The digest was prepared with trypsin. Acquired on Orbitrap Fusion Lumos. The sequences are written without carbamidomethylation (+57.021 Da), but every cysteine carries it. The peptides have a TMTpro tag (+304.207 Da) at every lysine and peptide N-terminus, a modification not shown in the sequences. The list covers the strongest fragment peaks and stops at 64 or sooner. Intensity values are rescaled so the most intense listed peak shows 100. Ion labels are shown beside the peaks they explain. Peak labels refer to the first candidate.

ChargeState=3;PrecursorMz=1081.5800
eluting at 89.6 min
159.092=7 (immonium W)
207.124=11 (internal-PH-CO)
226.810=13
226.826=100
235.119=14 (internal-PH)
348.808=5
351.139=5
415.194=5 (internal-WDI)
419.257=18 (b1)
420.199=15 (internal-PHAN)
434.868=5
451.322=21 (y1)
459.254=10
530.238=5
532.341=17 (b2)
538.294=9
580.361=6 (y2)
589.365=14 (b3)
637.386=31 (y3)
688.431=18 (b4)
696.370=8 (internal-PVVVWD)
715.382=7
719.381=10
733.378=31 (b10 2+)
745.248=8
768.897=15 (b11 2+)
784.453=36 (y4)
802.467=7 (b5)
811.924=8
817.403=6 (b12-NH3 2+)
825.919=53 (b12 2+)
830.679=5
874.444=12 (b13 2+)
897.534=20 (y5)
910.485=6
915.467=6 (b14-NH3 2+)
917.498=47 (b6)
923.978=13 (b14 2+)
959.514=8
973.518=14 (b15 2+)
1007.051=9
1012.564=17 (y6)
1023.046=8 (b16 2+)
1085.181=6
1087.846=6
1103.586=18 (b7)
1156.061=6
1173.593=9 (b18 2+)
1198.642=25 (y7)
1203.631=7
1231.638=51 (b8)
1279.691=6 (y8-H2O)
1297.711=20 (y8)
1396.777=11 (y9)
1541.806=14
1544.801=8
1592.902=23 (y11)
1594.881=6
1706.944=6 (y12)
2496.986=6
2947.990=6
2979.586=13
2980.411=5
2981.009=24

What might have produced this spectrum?
NIGVNDWQPHANPVVVWDIFGEK - secure, 99%

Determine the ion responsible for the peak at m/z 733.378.
m/z 733.378: b10 2+, the first 10 residues (NIGVNDWQPH), charge 2+.

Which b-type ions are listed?
b1, b2, b3, b4, b5, b6, b7, b8, b10, b11, b12, b13, b14, b15, b16 and b18.

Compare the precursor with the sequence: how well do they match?
Computed m/z 1081.5796, giving +0.4 ppm error.

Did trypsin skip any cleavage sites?
Zero missed sites.